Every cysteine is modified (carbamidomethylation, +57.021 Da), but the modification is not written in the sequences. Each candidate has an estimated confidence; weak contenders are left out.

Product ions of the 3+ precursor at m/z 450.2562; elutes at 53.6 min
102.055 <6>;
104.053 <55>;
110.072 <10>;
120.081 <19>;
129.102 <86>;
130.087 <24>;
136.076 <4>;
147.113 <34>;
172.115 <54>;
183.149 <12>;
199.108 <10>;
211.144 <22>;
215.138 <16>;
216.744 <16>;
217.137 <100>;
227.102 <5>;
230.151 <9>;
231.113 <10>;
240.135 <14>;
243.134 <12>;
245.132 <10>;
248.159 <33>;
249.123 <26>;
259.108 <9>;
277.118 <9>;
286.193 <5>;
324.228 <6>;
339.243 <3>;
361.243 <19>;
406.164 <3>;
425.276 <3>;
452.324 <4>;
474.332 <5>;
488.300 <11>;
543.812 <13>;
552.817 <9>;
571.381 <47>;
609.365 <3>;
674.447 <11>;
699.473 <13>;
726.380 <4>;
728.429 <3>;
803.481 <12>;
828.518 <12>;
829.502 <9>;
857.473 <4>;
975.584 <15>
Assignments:
- 147.113: y1
- 248.159: y2
- 361.243: y3
- 474.332: y4
- 571.381: y5
- 286.193: y5^2
- 699.473: y6
- 828.518: y7
- 975.584: y8
- 488.300: y8^2
- 552.817: y9^2
- 609.365: y10^2
- 245.132: b2
- 129.102: y1-18
- 130.087: y1-17
- 230.151: y2-18
- 543.812: y9-18^2
- 217.137: a2
- 183.149: internal PI-28
- 211.144: internal PI
- 215.138: internal IT
- 243.134: internal IE
- 249.123: internal EF-28
- 259.108: internal EF-18
- 277.118: internal EF
- 324.228: internal PII
- 425.276: internal PIIT
- 452.324: internal KPII
- 102.055: imm E
- 104.053: imm M
- 120.081: imm F
Call: MIEFEKPIITK (prob. 99%)
Mods: none
Formula: C63H105N13O17S
Explained intensity: 79%
Bonds covered: 10 of 10
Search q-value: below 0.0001
Source protein: DNA-directed RNA polymerase subunit alpha (rpoA, Q8DS36)
Position in protein: 1-11
Taxon: Streptococcus mutans
Measured neutral mass: 1347.747 Da

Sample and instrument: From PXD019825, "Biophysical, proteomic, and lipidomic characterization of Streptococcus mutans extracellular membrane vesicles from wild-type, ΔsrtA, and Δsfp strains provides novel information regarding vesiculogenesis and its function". Taxon: Streptococcus mutans serotype C. The sample: material: cytoplasmic membrane; medium: Terleckyj defined medium; genotype: sfp deletion. Protease: trypsin. Which instrument? Q Exactive HF.